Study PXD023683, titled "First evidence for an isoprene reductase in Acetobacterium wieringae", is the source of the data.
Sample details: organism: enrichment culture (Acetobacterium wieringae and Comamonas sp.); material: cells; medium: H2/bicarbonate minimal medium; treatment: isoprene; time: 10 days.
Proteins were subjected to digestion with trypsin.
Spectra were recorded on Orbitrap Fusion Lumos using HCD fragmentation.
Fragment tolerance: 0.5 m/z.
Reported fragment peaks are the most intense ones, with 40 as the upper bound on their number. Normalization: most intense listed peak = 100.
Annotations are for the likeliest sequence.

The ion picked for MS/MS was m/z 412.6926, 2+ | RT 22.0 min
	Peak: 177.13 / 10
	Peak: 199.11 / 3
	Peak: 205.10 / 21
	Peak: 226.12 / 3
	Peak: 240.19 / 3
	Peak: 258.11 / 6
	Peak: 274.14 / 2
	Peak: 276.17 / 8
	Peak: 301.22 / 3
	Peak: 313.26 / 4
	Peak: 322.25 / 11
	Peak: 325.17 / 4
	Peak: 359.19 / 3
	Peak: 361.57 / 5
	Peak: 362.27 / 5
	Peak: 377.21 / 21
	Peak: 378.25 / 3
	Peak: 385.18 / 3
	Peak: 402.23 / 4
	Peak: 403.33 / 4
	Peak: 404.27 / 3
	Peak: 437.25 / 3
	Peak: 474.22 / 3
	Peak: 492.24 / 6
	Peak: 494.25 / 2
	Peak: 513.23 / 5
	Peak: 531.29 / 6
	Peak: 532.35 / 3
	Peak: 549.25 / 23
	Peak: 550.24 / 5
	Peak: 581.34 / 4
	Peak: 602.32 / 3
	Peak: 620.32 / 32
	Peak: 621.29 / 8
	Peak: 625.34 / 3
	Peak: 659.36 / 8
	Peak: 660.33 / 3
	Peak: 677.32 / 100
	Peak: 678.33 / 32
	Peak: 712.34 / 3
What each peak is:
* 377.21 = y3 +TEK
* 492.24 = y4 +D
* 620.32 = y6 +AG
* 677.32 = y7 +G
* 205.10 = b2 +FG
* 359.19 = y3-18
* 474.22 = y4-18
* 602.32 = y6-18
* 659.36 = y7-18
* 177.13 = a2
* 549.25 = y5 or b6
* 378.25 = y3 isotope
* 621.29 = y6 isotope
Top candidate: FGAGDTEK, probability 0.99
Chemical formula: C35H53N9O14; Monoisotopic mass: 823.3712 Da; Error: -0.7 ppm; Precursor neutral mass: 823.371 Da; Order not fixed by the main ion series: A3-G4, T6-K8